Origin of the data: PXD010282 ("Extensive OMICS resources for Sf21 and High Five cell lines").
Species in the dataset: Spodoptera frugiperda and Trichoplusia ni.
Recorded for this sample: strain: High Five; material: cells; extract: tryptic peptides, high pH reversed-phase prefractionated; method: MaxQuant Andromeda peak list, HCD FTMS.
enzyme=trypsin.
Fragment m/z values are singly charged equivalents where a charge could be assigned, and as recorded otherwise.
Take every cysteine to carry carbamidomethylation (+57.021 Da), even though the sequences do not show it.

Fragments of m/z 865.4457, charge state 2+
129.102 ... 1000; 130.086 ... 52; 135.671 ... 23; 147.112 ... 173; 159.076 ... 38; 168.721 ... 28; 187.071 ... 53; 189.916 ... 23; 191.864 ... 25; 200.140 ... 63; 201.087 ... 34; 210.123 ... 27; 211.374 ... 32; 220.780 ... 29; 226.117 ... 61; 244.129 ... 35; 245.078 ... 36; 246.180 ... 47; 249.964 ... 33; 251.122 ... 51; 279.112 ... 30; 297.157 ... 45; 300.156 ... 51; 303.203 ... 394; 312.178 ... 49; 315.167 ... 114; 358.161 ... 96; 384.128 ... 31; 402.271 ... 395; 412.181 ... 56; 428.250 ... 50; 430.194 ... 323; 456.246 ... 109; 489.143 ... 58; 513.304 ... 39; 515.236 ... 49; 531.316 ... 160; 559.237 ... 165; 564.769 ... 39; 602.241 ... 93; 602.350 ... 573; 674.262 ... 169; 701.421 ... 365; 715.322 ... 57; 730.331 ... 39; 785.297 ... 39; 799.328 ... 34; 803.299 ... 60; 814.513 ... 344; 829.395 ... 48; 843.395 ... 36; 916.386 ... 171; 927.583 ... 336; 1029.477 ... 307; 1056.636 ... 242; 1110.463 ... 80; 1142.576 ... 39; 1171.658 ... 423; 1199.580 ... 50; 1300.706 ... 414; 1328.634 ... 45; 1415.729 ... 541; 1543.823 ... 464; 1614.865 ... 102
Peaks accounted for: 147.112 y(1); 246.180 y(2); 303.203 y(3); 402.271 y(4); 531.316 y(5); 602.350 y(6); 701.421 y(7); 814.513 y(8); 927.583 y(9); 1056.636 y(10); 1171.658 y(11); 1300.706 y(12); 1415.729 y(13); 1543.823 y(14); 1614.865 y(15); 187.071 b(2); 315.167 b(3); 430.194 b(4); 559.237 b(5); 674.262 b(6); 803.299 b(7); 916.386 b(8); 1029.477 b(9); 515.236 b(9)++; 564.769 b(10)++; 1199.580 b(11); 1328.634 b(12); 129.102 y(1)-H2O; 130.086 y(1)-NH3; 513.304 y(5)-H2O; 297.157 b(3)-H2O; 412.181 b(4)-H2O; 785.297 b(7)-H2O; 159.076 a(2); 200.140 internal-AK; 201.087 internal-AE; 244.129 internal-KD; 245.078 internal-DE; 300.156 internal-VAE; 358.161 internal-DEL; 489.143 internal-DEDE
Assignment: DAKDEDELLVAEVGVK
Posterior probability: 99%
Runners-up: none
Modified residues: none
Elemental formula: C74H124N18O29
Mass error: -0.8 ppm
Intensity explained: 89%
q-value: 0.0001
Residues the ladder does not order: none